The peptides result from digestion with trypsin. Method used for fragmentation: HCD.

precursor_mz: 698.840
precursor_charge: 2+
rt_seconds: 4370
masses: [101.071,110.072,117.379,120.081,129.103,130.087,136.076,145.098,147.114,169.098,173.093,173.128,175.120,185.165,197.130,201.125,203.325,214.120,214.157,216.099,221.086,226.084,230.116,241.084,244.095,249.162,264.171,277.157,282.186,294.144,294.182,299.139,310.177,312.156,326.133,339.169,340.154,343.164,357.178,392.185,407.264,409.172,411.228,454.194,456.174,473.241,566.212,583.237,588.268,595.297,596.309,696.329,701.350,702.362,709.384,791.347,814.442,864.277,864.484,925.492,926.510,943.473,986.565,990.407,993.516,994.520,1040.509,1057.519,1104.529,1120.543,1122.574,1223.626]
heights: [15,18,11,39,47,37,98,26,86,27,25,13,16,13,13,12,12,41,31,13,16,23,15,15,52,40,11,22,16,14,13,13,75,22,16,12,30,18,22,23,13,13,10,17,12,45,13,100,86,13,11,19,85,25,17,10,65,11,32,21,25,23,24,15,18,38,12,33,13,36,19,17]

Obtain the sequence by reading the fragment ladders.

Precursor neutral mass is 1395.665 Da (m/z 698.840, charge state 2+).

y ladder, read from the C-terminal end, beginning with water plus a proton (19.018):
y1 147.114: +128.096 = K
y2 310.177: +163.063 = Y
y3 473.241: +163.064 = Y
y4 588.268: +115.027 = D
y5 701.350: +113.082 = L/I
y6 814.442: +113.092 = L/I
y7 943.473: +129.031 = E
y8 1057.519: +114.046 = N
MH+ - last y ion: 339.15 = an open gap

We read the b series from the N-terminus, starting from a proton (1.007):
b2 241.084: +240.077 = a mass that would fit C + H
b3 340.154: +99.070 = V
b4 454.194: +114.040 = N
b5 583.237: +129.043 = E
b6 696.329: +113.092 = L/I

Together the steps give [gap 240.077]VNELLDYYK, with each open stretch written as its mass. L stands for leucine or isoleucine, which have the same mass.

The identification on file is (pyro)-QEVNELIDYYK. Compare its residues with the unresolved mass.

Gap 240.077 -> (pyro)-QE (240.075)
Total: 1395.656 Da calculated, 1395.665 Da from the precursor.

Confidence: 99%
Identified fragments:
Imm-Q	101.07
y1-H2O	129.10
y1-NH3	130.09
Imm-Y	136.08
y1	147.11
internal VN	214.12
internal NE-CO	216.10
internal NE-H2O	226.08
b2	241.08
internal NE	244.10
y2	310.18
a3	312.16
internal NEL-H2O	339.17
b3	340.15
internal EVN	343.16
internal NEL	357.18
internal IDY	392.19
b4	454.19
y3	473.24
b5-NH3	566.21
b5	583.24
y4	588.27
b6	696.33
y5	701.35
y6	814.44
y7	943.47
y8-NH3	1040.51
y8	1057.52